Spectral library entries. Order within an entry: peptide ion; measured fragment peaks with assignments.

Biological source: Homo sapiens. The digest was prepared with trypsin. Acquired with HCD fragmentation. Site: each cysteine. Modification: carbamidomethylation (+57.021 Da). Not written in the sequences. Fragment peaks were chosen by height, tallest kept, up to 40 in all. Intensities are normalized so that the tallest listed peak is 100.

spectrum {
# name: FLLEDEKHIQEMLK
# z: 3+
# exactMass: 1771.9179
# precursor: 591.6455
120.081|100 (F immonium),
129.102|16 (y1-18),
136.075|16,
147.112|13 (y1),
170.092|14,
175.119|10,
215.139|8,
218.095|14,
233.164|86 (a2),
241.155|8,
246.090|13,
260.197|10 (y2),
261.159|31 (b2),
272.171|52,
355.069|15,
377.131|9,
391.237|8 (y3),
524.245|12,
578.313|7 (y9(2+)),
578.814|8 (y9(2+) isotope),
635.826|11 (y10(2+)),
636.327|13 (y10(2+) isotope),
639.275|13,
648.337|10 (y5),
691.341|9 (y11-18(2+)),
691.843|10 (b11(2+)),
700.347|21 (y11(2+)),
710.308|14,
751.395|7,
752.389|9,
756.888|61 (y12(2+)),
757.390|81 (y12(2+) isotope),
761.420|9 (y6),
808.276|16,
813.430|11 (y13(2+)),
813.933|17 (y13(2+) isotope),
846.467|28,
857.379|8,
898.480|21 (y7),
939.316|22
}
Est. probability: 0.99

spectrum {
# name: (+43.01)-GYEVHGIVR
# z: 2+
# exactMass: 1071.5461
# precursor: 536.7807
102.055|10 (E immonium),
110.071|53 (H immonium),
120.081|10,
129.102|14,
136.075|100 (Y immonium),
147.112|11,
175.118|33 (y1),
187.143|11,
193.096|18,
215.139|9,
221.090|14,
244.165|24,
264.097|35 (b2),
267.108|9,
271.091|9,
274.186|9 (y2),
291.179|46 (y5(2+)),
293.113|12 (YE internal),
340.713|15 (y6(2+)),
350.135|13,
393.139|30 (b3),
396.229|9 (y7-18(2+)),
405.235|8 (y7(2+)),
444.292|70 (y4),
457.246|8,
486.768|8 (y8(2+)),
503.254|12,
515.277|39,
528.267|27 (p-17(2+)),
581.350|96 (y5),
616.327|9,
618.284|15,
658.377|8,
680.419|43 (y6),
689.319|39,
729.413|9,
805.450|13,
809.462|30 (y7),
858.455|10,
934.490|9
}
Est. probability: 0.99

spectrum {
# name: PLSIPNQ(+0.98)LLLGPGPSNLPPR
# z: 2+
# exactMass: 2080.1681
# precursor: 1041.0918
120.081|5,
138.055|39,
168.066|11,
169.133|10,
175.119|9 (y1),
183.149|35 (a2),
201.123|7 (LS internal),
204.087|62,
211.144|32 (b2),
213.161|9,
217.137|8,
226.118|6,
248.159|6,
280.166|67 (b3-18),
298.176|80 (b3),
326.243|12,
341.145|10 (PNQ(+0.98) internal),
365.256|10,
369.225|31 (y3),
383.266|30,
393.250|41 (b4-18),
408.220|6,
513.315|8,
540.610|6,
567.311|7 (PNQ(+0.98)LL internal),
628.339|6,
654.555|6,
685.439|6,
835.961|100 (y16(2+)),
934.514|12 (y9),
991.536|52 (y10),
992.527|33,
1104.614|8 (y11),
1217.687|11 (y12),
1329.680|24,
1330.719|24,
1446.021|7,
1459.824|9 (y14),
1670.902|34 (y16),
1671.922|49
}
Est. probability: 0.85
Other possibilities: PLSIPN(+0.98)QLLLGPGPSNLPPR | 0.15

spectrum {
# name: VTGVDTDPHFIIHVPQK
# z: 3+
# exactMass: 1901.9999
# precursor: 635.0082
110.072|26 (H immonium),
120.081|18 (F immonium),
128.107|37,
129.103|25 (y1-18),
136.076|18,
147.113|11 (y1),
157.134|8,
159.077|8 (TG internal),
166.061|9,
171.113|11,
173.129|59 (a2),
175.119|14,
183.113|9 (b2-18),
201.124|40 (b2),
226.119|45 (PQ internal),
235.120|34 (PH internal),
240.135|28 (b3-18),
258.145|20 (b3),
329.219|9,
337.187|9,
338.147|10,
372.224|100 (y3),
471.294|10 (y4),
608.357|50 (y5),
610.375|9,
679.354|10,
745.419|10 (PHFIIH internal),
750.389|11,
752.292|8,
753.304|9,
773.904|9 (y13(2+)),
774.409|11 (y13(2+) isotope),
844.483|12,
851.951|9 (y15(2+)),
852.449|21,
948.492|8,
949.491|9,
981.588|12 (y8),
1215.705|8 (y10),
1331.685|8
}
Est. probability: 0.99